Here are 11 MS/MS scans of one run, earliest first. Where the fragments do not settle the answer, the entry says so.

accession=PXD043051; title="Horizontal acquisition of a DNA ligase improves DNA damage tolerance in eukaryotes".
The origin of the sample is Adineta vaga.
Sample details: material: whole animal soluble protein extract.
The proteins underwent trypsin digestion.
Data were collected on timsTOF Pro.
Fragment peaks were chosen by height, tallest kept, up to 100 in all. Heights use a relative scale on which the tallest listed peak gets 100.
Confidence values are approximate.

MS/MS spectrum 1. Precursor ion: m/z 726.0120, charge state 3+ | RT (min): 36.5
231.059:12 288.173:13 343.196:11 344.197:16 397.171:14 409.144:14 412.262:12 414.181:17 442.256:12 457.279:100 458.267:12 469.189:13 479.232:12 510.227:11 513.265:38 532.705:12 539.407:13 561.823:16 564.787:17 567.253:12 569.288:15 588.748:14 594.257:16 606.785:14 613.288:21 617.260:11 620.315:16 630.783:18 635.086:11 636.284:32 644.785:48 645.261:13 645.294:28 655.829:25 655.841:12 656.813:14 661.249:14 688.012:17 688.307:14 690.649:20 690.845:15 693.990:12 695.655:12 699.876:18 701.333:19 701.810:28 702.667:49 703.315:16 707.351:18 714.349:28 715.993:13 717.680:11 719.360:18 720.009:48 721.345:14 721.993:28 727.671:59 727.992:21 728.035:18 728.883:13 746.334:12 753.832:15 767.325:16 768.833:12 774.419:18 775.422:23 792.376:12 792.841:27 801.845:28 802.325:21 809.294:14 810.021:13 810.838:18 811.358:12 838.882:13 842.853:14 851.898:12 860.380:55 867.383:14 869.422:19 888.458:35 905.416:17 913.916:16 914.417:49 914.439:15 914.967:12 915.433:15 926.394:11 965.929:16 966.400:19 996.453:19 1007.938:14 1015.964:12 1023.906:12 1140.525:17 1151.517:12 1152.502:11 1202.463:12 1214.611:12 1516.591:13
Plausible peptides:
1) K(cam)YEDIC(cam)PSTHNMSVPNVK (medium, 70%)
Labelled peaks: 343.196 y3-NH3, 457.279 y4, 513.265 y9++, 567.253 b9-H2O++, 636.284 b10-NH3++, 644.785 b10++, 655.829 y12++, 701.810 b11++, 720.009 precursor-H2O+++, 767.325 b12++, 774.419 y7, 792.376 y14++, 801.845 b13-H2O++, 802.325 b13-NH3++, 810.838 b13++, 860.380 b14++, 888.458 y8, 905.416 y16-H2O++, 914.417 y16++, 965.929 b16++, 1151.517 b9, 1516.591 b12-NH3

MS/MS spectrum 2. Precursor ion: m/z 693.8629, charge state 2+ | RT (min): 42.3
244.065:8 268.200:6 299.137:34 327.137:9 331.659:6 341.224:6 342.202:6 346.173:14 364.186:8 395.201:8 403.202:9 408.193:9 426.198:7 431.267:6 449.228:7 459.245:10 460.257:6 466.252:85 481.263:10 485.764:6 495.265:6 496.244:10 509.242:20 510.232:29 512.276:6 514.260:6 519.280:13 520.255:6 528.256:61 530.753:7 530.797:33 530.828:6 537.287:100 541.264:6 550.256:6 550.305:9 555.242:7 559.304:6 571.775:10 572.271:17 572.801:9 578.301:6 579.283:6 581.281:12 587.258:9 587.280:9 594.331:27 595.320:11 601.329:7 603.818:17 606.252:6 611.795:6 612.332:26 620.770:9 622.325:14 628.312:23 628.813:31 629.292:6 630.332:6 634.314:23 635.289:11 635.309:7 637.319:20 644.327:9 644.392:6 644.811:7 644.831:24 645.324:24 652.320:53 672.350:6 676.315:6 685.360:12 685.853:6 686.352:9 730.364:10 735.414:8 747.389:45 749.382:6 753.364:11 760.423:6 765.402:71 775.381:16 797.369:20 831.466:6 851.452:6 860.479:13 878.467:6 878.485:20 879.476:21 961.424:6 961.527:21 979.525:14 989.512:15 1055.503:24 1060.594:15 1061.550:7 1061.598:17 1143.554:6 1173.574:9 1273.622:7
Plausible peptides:
1) YYVT(-h2o)IIDAPGHR (medium, 80%)
Labelled peaks: 299.137 a2, 327.137 b2, 342.202 IID internal, 408.193 b3-H2O, 426.198 b3, 449.228 y4-NH3, 466.252 y4, 481.263 y9++, 509.242 b4, 520.255 y5-NH3, 530.797 y10++, 537.287 y5, 594.331 a5, 603.818 y11-NH3++, 612.332 y11++, 622.325 b5, 634.314 y6-H2O, 635.289 y6-NH3, 652.320 y6, 685.360 precursor-NH3++, 735.414 b6, 747.389 y7-H2O, 765.402 y7, 860.479 y8-H2O, 878.485 y8, 961.527 y9, 1060.594 y10, 1061.598 y10 isotope

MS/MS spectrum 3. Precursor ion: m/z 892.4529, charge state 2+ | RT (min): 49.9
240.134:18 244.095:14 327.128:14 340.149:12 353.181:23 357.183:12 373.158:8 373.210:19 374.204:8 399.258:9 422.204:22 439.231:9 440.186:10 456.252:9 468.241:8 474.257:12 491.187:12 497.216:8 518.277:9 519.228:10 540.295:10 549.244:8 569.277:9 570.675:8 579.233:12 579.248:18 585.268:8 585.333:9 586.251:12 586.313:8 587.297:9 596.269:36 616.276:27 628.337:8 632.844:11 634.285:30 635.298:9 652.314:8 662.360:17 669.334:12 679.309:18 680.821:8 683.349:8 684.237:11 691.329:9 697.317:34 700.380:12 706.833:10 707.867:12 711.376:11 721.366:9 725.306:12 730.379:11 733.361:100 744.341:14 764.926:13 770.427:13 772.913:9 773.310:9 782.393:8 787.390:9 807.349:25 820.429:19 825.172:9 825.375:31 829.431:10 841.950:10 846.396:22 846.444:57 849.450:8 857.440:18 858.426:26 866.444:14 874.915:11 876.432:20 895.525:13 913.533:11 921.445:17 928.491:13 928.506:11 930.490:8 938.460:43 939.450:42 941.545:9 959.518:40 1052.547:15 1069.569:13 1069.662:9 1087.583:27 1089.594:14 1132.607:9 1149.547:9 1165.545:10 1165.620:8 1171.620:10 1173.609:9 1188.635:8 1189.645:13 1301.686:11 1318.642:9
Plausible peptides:
1) (pyro)-EQINETQLIVC(cam)TPEK (medium, 75%)
Labelled peaks: 244.095 NE internal, 353.181 b3, 373.210 y3, 456.252 y4-H2O, 474.257 y4, 579.248 b5-NH3, 586.313 y10-NH3++, 596.269 b5, 616.276 y5-H2O, 634.285 y5, 679.309 b6-H2O, 697.317 b6, 733.361 y6, 772.913 y13++, 825.375 b7, 846.444 y7, 921.445 b8-NH3, 938.460 b8, 959.518 y8, 1069.569 y9-H2O, 1087.583 y9, 1132.607 b10-H2O, 1171.620 y10-NH3, 1188.635 y10

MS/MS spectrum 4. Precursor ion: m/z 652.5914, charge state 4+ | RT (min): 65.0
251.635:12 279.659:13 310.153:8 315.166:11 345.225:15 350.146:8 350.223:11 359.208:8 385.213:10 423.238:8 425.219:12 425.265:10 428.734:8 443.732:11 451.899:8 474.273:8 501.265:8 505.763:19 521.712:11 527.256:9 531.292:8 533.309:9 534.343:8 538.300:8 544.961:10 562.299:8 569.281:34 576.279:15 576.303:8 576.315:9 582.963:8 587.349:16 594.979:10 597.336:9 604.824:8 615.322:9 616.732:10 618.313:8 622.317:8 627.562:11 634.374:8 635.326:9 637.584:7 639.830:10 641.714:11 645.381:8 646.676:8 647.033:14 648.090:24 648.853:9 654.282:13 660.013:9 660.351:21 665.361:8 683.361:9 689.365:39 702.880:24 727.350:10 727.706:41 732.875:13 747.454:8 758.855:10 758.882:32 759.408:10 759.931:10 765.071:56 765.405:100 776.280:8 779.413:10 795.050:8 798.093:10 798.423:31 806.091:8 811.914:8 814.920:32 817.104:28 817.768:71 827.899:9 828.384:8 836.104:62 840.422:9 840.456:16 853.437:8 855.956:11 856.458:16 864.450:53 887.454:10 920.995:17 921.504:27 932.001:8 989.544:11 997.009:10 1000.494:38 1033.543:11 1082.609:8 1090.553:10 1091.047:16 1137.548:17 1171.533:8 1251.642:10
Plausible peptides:
1) TGGVLDSHLVLHQLHC(cam)N(-nh3)GVLEGIR (medium, 70%)
Labelled peaks: 315.166 b4, 345.225 y3, 474.273 y4, 569.281 y10++, 587.349 y5, 622.317 b17+++, 648.090 precursor-H2O++++, 660.013 y17+++, 660.351 y17+++ isotope, 765.071 y20+++, 765.405 y20+++ isotope, 798.093 y21+++, 814.920 y14++, 817.104 y22+++, 836.104 y23+++, 840.456 y8, 855.956 y15-NH3++, 856.458 y15-NH3++ isotope, 864.450 y15++, 920.995 y16++, 921.504 y16++ isotope, 989.544 y17++, 1000.494 y9, 1090.553 y19++, 1091.047 y19++ isotope, 1137.548 y10

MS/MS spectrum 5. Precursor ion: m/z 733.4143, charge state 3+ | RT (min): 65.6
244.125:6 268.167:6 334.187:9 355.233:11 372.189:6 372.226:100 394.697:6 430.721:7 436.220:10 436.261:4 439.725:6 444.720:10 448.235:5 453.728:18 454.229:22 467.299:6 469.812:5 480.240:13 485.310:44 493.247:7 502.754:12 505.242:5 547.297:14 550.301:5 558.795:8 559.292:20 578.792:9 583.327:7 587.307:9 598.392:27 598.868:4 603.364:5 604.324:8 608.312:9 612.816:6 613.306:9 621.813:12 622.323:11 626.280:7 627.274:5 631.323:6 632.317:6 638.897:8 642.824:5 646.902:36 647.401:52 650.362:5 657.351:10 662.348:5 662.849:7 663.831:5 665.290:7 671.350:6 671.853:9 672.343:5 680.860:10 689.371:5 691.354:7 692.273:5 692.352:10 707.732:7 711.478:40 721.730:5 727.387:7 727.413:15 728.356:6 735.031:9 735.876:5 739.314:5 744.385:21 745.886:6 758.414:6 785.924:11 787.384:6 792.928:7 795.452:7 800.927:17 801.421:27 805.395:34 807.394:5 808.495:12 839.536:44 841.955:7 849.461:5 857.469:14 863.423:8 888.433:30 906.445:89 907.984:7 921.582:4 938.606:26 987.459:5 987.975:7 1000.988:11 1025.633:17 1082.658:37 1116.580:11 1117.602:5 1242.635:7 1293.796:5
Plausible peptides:
1) HPVNVGSNTPPGSIQIIIPQK via the M+2 peak (medium, 70%)
2) HPVNVGSNPTPGSIQIIIPQK via the M+2 peak (very low, 5%)
Labelled peaks under the best match: 334.187 b3, 355.233 IQI internal, 372.226 y3, 444.720 b9-H2O++, 448.235 b4, 453.728 b9++, 454.229 b9++ isotope, 467.299 y4-H2O, 485.310 y4, 493.247 b10-H2O++, 547.297 b5, 598.392 y5, 604.324 b6, 691.354 b7, 692.352 b7 isotope, 711.478 y6, 787.384 b8-H2O, 805.395 b8, 839.536 y7, 888.433 b9-H2O, 906.445 b9

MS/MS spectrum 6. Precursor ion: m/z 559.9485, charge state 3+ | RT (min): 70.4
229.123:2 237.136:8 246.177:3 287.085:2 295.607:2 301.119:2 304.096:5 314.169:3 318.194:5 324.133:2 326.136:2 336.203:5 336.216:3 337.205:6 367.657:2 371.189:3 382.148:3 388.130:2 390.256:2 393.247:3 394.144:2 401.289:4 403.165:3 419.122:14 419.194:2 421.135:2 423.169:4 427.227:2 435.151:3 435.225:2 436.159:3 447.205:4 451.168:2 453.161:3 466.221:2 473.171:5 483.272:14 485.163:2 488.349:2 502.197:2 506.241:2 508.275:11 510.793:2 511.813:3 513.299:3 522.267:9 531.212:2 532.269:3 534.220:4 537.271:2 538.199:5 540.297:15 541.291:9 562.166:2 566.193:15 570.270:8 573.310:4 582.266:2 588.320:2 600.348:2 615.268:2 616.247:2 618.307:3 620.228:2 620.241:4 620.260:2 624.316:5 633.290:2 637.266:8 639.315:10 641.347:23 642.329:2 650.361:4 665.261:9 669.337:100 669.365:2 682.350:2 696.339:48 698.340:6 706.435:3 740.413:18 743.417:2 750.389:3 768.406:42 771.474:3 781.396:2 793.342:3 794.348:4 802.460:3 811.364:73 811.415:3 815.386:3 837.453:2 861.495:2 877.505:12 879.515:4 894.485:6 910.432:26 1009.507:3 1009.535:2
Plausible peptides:
1) HVVFGEVVDGMDFVK (medium, 75%)
Labelled peaks: 237.136 b2, 246.177 y2, 304.096 DGM internal, 314.169 VVD internal, 318.194 b3-H2O, 336.203 b3, 393.247 y3, 394.144 MDF internal, 403.165 VDGM internal, 419.122 DGMD internal, 447.205 y8-NH3++, 451.168 GMDF internal, 483.272 b4, 508.275 y4, 540.297 b5, 639.315 y5, 669.337 b6, 696.339 y6, 740.413 a7, 750.389 b7-H2O, 768.406 b7, 793.342 y7-H2O, 794.348 y7-NH3, 811.364 y7, 910.432 y8, 1009.507 y9

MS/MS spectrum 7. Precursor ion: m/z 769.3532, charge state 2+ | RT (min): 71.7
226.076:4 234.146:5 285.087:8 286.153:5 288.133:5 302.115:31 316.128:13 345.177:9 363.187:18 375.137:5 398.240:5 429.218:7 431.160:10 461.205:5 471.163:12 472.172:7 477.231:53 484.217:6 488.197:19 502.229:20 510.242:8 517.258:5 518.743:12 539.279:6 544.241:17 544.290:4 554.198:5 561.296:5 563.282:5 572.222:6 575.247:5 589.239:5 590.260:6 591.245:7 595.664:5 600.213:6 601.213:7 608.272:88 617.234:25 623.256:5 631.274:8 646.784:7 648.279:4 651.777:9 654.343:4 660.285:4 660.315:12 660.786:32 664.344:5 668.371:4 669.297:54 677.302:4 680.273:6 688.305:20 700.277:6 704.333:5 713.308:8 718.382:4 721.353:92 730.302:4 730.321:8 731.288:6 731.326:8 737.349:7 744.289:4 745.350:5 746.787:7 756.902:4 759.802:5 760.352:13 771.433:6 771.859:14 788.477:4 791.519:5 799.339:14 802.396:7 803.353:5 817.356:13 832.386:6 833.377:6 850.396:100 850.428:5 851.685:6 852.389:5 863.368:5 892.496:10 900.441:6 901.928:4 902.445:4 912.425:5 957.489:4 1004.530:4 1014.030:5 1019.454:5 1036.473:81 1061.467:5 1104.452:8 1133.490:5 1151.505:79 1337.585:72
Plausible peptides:
1) TVWDWELMNESK (high, 99%)
Labelled peaks: 234.146 y2, 286.153 VW internal, 288.133 WE-CO internal, 302.115 WD internal, 316.128 WE internal, 345.177 y3-H2O, 363.187 y3, 375.137 MNE internal, 477.231 y4, 484.217 b4-H2O, 488.197 WDW internal, 502.229 b4, 518.743 y8++, 544.241 DWEL internal, 590.260 y5-H2O, 591.245 y5-NH3, 608.272 y5, 617.234 WDWE internal, 660.285 y10-H2O++, 660.315 a5, 660.786 y10-NH3++, 669.297 y10++, 688.305 b5, 704.333 y6-NH3, 721.353 y6, 760.352 precursor-H2O++, 799.339 b6-H2O, 817.356 b6, 832.386 y7-H2O, 833.377 y7-NH3, 850.396 y7, 912.425 b7-H2O, 1019.454 y8-NH3, 1036.473 y8, 1061.467 b8, 1133.490 y9-H2O, 1151.505 y9, 1337.585 y10

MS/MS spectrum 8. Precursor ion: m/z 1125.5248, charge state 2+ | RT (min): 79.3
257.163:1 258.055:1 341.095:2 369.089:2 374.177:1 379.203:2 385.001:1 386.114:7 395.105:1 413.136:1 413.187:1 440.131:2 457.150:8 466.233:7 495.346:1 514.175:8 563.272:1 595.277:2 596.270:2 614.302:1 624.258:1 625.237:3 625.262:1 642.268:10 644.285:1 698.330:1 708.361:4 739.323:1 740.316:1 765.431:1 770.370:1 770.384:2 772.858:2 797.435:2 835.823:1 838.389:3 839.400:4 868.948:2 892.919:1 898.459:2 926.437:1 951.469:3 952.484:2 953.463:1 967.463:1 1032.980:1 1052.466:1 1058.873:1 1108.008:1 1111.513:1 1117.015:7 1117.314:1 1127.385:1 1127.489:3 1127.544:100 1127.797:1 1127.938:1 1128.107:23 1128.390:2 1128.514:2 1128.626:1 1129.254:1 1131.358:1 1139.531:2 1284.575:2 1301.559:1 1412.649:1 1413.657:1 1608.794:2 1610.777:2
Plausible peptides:
1) C(cam)N(-nh3)QAGKPVIC(cam)ATQMLESMTK (low, 55%)
2) C(cam)NQ(-nh3)AGKPVIC(cam)ATQMLESMTK (very low, 20%)
Labelled peaks under the best match: 257.163 AGK internal, 258.055 b2, 369.089 b3-NH3, 374.177 MLE internal, 379.203 y3, 386.114 b3, 440.131 b4-NH3, 457.150 b4, 466.233 y4, 514.175 b5, 595.277 y5, 624.258 b6-H2O, 625.237 b6-NH3, 642.268 b6, 698.330 y12-NH3++, 708.361 y6, 739.323 b7, 838.389 b8, 839.400 y7, 868.948 y15++, 892.919 b16++, 951.469 b9, 967.463 y8, 1052.466 b19++, 1111.513 b10, 1117.015 precursor-NH3++, 1139.531 y10, 1412.649 y12, 1413.657 y12 isotope, 1608.794 y14

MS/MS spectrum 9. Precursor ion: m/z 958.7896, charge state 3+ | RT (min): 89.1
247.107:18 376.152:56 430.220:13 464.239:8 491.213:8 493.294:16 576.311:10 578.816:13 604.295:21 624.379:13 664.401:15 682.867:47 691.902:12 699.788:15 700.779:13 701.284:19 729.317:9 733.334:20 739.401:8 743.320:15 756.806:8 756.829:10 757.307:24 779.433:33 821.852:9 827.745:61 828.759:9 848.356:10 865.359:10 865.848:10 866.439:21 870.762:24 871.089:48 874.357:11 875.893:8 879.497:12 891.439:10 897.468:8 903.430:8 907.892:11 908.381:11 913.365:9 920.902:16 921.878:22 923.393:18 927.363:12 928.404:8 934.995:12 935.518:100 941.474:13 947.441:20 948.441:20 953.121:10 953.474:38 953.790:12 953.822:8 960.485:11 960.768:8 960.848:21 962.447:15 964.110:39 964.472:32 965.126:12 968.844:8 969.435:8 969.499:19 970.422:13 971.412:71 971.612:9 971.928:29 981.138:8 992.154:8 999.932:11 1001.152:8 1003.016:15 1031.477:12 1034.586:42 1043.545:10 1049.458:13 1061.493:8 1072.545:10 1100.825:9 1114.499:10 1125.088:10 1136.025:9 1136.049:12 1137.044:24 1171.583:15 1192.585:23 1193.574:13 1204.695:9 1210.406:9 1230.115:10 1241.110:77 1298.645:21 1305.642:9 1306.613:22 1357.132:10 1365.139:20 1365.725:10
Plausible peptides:
1) YTEPIEDVPC(cam)GNIC(cam)GLVGVDQYLIK and a sodium ion in place of a proton (+21.982 Da), position not fixed by the fragments (fairly high, 90%)
Labelled peaks: 247.107 b2-H2O, 376.152 b3-H2O, 491.213 b4, 604.295 b5, 664.401 y5, 682.867 y12++, 733.334 b6, 739.401 y13++, 779.433 y6, 827.745 y22+++, 870.762 y23+++, 871.089 y23+++ isotope, 935.518 y8, 953.121 precursor-NH3+++, 953.474 y17++, 969.435 b8, 1003.016 y18++, 1034.586 y9, 1136.049 y20++, 1192.585 y21++, 1204.695 y11, 1241.110 y22++, 1305.642 y23++

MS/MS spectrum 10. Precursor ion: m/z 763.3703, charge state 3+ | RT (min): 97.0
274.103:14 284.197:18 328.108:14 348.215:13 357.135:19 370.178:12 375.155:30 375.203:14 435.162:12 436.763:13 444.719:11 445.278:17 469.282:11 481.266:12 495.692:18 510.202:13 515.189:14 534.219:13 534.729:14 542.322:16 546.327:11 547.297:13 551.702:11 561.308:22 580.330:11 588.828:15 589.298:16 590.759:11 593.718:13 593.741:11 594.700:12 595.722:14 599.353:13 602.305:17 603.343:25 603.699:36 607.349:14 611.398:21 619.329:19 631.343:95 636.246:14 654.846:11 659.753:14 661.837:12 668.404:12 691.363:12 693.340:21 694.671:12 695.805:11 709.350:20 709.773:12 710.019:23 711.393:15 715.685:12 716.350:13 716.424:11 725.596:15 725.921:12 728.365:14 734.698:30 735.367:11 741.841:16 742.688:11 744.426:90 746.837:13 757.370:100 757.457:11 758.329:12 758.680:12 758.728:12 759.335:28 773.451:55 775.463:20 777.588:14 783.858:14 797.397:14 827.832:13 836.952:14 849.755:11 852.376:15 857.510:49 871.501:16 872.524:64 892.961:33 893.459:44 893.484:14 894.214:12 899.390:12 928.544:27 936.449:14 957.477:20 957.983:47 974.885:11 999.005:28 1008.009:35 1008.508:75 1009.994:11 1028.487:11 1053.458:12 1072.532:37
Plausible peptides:
1) SGETEDTFIADLVVGLGTGQIK plus a calcium ion in place of two protons (+37.947 Da), site not determined (fairly high, 90%)
Labelled peaks: 274.103 b3, 357.135 b4-H2O, 375.155 b4, 436.763 y9++, 445.278 y4, 546.327 y5, 603.343 y6, 619.329 y12++, 654.846 y13++, 711.393 y14++, 716.424 y7, 757.370 precursor-H2O+++, 773.451 y8, 872.524 y9, 892.961 y17++, 893.459 y17++ isotope, 957.477 y18++, 999.005 y19-H2O++, 1008.009 y19++, 1008.508 y19++ isotope, 1072.532 y20++

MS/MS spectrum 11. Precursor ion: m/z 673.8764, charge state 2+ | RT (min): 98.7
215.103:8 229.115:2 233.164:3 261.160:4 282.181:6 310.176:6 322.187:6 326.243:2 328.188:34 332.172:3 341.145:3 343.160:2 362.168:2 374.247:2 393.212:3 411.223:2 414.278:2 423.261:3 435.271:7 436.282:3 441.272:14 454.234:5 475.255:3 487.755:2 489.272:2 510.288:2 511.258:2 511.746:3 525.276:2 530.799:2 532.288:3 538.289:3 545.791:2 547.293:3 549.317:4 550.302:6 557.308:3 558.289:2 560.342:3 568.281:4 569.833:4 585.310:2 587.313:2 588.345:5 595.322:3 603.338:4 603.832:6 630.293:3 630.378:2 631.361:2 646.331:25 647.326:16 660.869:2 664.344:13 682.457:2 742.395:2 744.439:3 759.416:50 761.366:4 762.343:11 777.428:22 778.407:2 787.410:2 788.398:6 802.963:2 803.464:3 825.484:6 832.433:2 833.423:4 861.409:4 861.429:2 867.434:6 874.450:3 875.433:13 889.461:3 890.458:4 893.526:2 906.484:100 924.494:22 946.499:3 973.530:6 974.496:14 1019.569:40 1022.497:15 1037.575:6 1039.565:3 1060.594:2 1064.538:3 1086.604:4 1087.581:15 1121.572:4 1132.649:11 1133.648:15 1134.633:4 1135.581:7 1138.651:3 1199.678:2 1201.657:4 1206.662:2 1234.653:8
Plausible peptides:
1) DVLLFID(-h2o)NIFR (medium, 75%)
Labelled peaks: 215.103 b2, 233.164 LF-CO internal, 261.160 LF internal, 310.176 b3-H2O, 322.187 y2, 326.243 VLL internal, 328.188 b3, 374.247 LLF internal, 423.261 b4-H2O, 435.271 y3, 441.272 b4, 510.288 y8++, 532.288 y4-NH3, 549.317 y4, 560.342 a5, 588.345 b5, 646.331 y5, 742.395 y6-NH3, 759.416 y6, 889.461 y7-NH3, 890.458 y7-NH3 isotope, 906.484 y7, 1019.569 y8, 1132.649 y9